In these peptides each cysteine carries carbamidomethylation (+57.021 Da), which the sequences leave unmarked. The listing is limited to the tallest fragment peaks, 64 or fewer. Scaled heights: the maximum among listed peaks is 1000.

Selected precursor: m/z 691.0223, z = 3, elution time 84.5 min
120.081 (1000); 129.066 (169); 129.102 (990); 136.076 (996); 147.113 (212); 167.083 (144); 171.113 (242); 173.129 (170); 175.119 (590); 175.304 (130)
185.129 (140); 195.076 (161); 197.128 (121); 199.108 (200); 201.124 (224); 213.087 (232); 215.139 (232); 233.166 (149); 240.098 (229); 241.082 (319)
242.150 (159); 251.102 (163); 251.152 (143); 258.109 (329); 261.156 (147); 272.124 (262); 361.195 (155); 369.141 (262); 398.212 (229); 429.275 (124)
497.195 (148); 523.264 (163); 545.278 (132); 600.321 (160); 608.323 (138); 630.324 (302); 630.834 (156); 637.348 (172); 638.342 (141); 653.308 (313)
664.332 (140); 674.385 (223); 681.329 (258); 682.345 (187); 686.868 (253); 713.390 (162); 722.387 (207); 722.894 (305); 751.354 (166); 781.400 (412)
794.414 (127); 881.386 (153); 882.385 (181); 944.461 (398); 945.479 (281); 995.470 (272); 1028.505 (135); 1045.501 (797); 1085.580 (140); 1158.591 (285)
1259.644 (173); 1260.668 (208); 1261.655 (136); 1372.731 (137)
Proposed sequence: QEQELALTITYKEYWR, 99%
Modified residues: none; Explained intensity: 48%; Backbone bonds with an ion: 11 of 15; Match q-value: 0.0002; Precursor neutral mass: 2070.045 Da
What each peak is: 136.08: imm. Y; 175.12: y1; 185.13: int(LA); 197.13: int(LT-H2O); 215.14: int(LT); 240.10: b2-H2O; 241.08: b2-NH3; 258.11: b2; 361.20: y2; 369.14: b3-NH3; 497.20: b4-H2O; 523.26: y7++; 630.32: y9++; 653.31: y4; 681.33: b6-H2O; 686.87: y10++; 713.39: y11-H2O++; 722.39: y11++; 722.89: y11++ M+1; 781.40: y5; 794.41: b7-H2O; 944.46: y6; 1045.50: y7; 1158.59: y8; 1259.64: y9; 1372.73: y10

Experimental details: enzyme=trypsin. Instrument used: Q Exactive HF.